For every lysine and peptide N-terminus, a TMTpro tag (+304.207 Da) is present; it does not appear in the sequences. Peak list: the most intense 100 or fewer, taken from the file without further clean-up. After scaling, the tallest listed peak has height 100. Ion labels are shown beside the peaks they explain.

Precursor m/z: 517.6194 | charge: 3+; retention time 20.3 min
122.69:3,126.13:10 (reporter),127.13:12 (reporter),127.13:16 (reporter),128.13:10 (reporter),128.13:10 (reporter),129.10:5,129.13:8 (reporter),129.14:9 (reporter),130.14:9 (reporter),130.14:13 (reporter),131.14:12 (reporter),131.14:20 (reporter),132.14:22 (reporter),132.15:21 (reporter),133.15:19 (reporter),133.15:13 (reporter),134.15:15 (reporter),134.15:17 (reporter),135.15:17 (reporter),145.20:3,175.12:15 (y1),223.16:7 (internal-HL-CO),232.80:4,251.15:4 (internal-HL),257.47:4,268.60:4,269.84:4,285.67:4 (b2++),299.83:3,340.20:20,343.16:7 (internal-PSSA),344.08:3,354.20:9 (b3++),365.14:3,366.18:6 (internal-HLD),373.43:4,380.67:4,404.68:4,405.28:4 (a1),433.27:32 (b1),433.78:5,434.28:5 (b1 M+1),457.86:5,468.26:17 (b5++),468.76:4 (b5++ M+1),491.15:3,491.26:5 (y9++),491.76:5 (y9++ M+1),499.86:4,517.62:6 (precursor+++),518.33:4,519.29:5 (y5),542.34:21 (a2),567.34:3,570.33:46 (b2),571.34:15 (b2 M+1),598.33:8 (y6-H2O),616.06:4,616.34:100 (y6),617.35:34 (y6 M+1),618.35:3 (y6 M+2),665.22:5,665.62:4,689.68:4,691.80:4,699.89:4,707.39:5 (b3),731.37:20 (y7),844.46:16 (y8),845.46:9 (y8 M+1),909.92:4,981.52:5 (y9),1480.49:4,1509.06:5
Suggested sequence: QHHLDPSSAVR - secure
Modified residues: only the fixed ones | Theoretical neutral mass: 1549.8286 Da | Mass error: +5.0 ppm | Bond coverage: 7 of 10 | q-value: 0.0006 | Protein's organism: Mus musculus | Precursor neutral mass: 1549.836 Da | Order not fixed by the main ion series: S7-V10

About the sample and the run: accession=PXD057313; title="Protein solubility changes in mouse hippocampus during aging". Organism(s): Mus musculus. Sample conditions: run type: fraction series; material: hippocampus; fraction: 34. Enzymatic digestion was performed using trypsin. Mass spectrometer: Orbitrap Exploris 480. Fragmentation method: HCD.